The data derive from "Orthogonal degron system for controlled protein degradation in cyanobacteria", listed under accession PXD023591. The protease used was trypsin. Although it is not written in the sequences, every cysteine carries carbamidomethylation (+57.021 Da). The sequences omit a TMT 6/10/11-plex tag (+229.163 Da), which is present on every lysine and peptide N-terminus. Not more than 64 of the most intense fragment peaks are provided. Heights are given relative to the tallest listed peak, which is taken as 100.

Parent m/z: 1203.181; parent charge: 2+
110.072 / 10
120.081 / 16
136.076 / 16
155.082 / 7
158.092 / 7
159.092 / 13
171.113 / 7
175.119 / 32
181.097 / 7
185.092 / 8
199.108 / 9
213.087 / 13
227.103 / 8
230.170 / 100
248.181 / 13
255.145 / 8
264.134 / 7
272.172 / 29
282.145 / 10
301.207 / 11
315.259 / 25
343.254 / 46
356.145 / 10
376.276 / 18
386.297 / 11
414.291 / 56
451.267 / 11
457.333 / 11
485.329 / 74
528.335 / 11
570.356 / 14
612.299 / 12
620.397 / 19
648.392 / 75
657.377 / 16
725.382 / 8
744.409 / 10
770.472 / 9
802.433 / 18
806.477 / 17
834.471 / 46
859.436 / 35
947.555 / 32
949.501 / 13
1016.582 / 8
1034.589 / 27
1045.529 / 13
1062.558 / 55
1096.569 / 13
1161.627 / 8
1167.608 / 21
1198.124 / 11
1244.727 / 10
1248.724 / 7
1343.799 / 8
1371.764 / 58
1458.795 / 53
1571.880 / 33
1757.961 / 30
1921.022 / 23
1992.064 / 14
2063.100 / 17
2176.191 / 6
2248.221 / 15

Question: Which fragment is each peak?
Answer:
y(1) +R: 175.12
y(3) +IY: 451.27
y(9): 1062.56
y(10) +V: 1161.63
y(12) +PL: 1371.76
y(13) +S: 1458.80
y(14) +L: 1571.88
y(15) +W: 1757.96
y(16) +Y: 1921.02
y(17) +A: 1992.06
y(18) +A: 2063.10
b(1) +L: 343.25
b(2) +A: 414.29
b(3) +A: 485.33
b(4) +Y: 648.39
b(5) +W: 834.47
b(6) +L: 947.56
b(7) +S: 1034.59
b(9) +PL: 1244.73
b(10) +V: 1343.80
y(1)-NH3: 158.09
y(9)-NH3: 1045.53
b(7)-H2O: 1016.58
a(1): 315.26
a(2): 386.30
a(3): 457.33
a(4): 620.40
a(5): 806.48
int PG: 155.08
int GI: 171.11
int SP: 185.09
int PGISQE: 612.30
imm(Y): 136.08
imm(W): 159.09
tag ion: 230.17

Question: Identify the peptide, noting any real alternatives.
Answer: {"LAAYWLSPLVPGISQEIYR": "99%"}

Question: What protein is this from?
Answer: Methionine--tRNA ligase (metG, Q31P47), residues 457 to 475.

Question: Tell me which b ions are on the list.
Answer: b1, b2, b3, b4, b5, b6, b7, b9 and b10.

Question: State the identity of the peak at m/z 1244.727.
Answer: The peak at m/z 1244.727 comes from b(9), that is, the first 9 residues (LAAYWLSPL), charge 1+.

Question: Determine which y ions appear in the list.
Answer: y1, y3, y9, y10, y12, y13, y14, y15, y16, y17 and y18.